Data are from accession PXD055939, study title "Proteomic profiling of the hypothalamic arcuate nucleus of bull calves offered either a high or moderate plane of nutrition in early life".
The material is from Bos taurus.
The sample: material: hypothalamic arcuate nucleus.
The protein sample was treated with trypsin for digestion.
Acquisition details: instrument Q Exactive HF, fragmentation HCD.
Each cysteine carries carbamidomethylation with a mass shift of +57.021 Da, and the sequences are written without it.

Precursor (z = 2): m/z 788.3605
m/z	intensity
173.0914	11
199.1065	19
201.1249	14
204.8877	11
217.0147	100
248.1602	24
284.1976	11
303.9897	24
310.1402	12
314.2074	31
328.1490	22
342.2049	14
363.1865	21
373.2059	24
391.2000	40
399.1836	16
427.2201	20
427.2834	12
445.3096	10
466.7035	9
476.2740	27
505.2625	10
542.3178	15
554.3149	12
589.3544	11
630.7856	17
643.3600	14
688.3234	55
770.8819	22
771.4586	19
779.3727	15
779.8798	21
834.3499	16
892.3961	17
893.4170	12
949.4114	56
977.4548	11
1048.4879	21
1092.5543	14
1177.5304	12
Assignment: AEPTEVGPCVHPGEP
Posterior probability: 90%
Formula: C67H102N18O24S
Error: +1.9 ppm
Share of listed intensity explained: 31%
Bond coverage: 6 of 14
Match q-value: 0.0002
Protein match: Opioid growth factor receptor (OGFR, Q2HJD3)
Residues: 521-535
Protein's organism: Bos taurus
Residues whose order the peaks leave open: A1-E2, P3-T4, P8-H11, P12-P15
Identified fragments: y8 at 892.40, y9 at 949.41, y10 at 1048.49, y13 2+ at 688.32, b4 at 399.18, b11 at 1177.53, y12-H2O 2+ at 630.79, a2 at 173.09, internal EPT-H2O at 310.14, internal EPT at 328.15, internal PTEV at 427.22